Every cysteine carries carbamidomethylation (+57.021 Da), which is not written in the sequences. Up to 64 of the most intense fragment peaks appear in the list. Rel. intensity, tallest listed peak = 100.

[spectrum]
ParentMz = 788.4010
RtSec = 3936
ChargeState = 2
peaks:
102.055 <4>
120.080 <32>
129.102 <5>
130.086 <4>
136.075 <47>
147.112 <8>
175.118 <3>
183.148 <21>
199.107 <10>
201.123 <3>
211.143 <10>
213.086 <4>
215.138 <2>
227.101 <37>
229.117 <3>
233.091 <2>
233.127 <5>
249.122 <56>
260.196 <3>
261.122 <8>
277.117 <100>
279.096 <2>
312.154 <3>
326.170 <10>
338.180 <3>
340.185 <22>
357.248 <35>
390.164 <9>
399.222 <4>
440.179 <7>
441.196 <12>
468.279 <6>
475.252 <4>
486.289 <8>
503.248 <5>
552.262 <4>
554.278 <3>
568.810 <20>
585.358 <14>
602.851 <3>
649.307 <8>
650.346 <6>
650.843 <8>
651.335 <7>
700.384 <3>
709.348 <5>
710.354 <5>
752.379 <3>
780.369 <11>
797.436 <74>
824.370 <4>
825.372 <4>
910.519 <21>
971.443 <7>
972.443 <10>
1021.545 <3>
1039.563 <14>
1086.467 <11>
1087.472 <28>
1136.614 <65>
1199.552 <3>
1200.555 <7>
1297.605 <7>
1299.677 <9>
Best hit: FEYPELPDVEPLK
How sure: high, 99%
Modified residues: none
Theoretical neutral mass: 1574.7868 Da
Intensity explained: 84%
Neutral mass: 1574.787 Da
Order not shown by the fragments: F1-E2
Peak assignments: 102.055 = E immonium, 120.080 = F immonium, 129.102 = y1-H2O, 130.086 = y1-NH3, 136.075 = Y immonium, 147.112 = y1, 183.148 = LP-CO internal, 199.107 = PE-CO internal, 201.123 = VE-CO internal, 211.143 = LP internal, 213.086 = PD internal, 227.101 = PE internal, 229.117 = VE internal, 233.127 = YP-CO internal, 249.122 = a2, 260.196 = y2, 261.122 = YP internal, 277.117 = b2, 312.154 = PDV internal, 326.170 = LPD internal, 340.185 = PEL internal, 357.248 = y3, 390.164 = EYP internal, 399.222 = y7^2+, 440.179 = b3, 441.196 = PDVE internal, 468.279 = y4-H2O, 486.289 = y4, 503.248 = YPEL internal, 552.262 = PELPD internal, 568.810 = y10^2+, 585.358 = y5, 650.346 = y11^2+, 650.843 = y11^2+ M+1, 651.335 = PELPDV internal, 700.384 = y6, 797.436 = y7, 910.519 = y8, 1021.545 = y9-H2O, 1039.563 = y9, 1136.614 = y10, 1299.677 = y11

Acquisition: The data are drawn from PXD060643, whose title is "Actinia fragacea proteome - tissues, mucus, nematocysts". In terms of species, the sample is from Actinia fragacea. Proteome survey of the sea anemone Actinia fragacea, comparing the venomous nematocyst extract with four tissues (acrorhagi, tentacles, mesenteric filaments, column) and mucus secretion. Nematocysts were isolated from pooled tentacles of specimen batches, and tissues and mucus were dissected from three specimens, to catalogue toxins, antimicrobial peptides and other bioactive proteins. Cleavage enzyme: trypsin. For these measurements the instrument was Q Exactive HF.